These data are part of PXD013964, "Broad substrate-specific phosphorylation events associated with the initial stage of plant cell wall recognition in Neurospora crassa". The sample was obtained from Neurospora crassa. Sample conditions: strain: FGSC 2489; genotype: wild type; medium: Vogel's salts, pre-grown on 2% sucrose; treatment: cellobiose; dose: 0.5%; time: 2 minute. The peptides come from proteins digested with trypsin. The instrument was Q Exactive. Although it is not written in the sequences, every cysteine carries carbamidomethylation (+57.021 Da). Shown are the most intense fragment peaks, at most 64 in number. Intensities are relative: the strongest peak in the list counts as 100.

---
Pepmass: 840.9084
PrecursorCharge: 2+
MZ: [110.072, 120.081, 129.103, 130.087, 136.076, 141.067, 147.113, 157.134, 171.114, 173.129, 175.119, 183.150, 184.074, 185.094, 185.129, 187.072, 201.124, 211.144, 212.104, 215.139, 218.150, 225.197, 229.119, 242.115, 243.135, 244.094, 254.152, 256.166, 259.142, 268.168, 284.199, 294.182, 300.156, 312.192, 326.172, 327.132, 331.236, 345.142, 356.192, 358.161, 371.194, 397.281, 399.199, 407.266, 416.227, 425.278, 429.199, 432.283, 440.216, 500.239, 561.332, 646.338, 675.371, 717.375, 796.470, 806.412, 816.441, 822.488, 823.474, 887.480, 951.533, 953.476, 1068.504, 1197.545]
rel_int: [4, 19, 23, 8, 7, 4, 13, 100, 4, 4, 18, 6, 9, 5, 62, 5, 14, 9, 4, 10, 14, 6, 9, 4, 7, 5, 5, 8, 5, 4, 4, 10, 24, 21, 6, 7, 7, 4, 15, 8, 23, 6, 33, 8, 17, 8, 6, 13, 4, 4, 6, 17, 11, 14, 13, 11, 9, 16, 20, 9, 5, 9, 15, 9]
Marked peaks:
  147.113 y1+
  218.150 y2+
  331.236 y3+
  432.283 y4+
  561.332 y5+
  675.371 y6+
  806.412 y7+
  953.476 y8+
  1068.504 y9+
  1197.545 y10+
  185.129 b2+
  256.166 b3+
  371.194 b4+
  129.103 y1-H2O+
  130.087 y1-NH3+
  201.124 y2-NH3+
  157.134 a2+
  187.072 internal AD
  215.139 internal TL
  229.119 internal DL
  243.135 internal LE
  244.094 internal NE
  300.156 internal IAD
  327.132 internal NET-H2O
  345.142 internal NET
  358.161 internal DLE
  429.199 internal ADLE
  120.081 imm F
First choice: AIADLEDFMNETLAK (confident, 99%)
Mods: none | Mass error: -3.2 ppm | Bond coverage: 13 of 14 | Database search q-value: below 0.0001 | From protein: Eukaryotic translation initiation factor 3 subunit C (nip-1, Q7SBD4) | Location: 149-163 | Taxon: Neurospora crassa | Residues the ladder does not order: A1-I2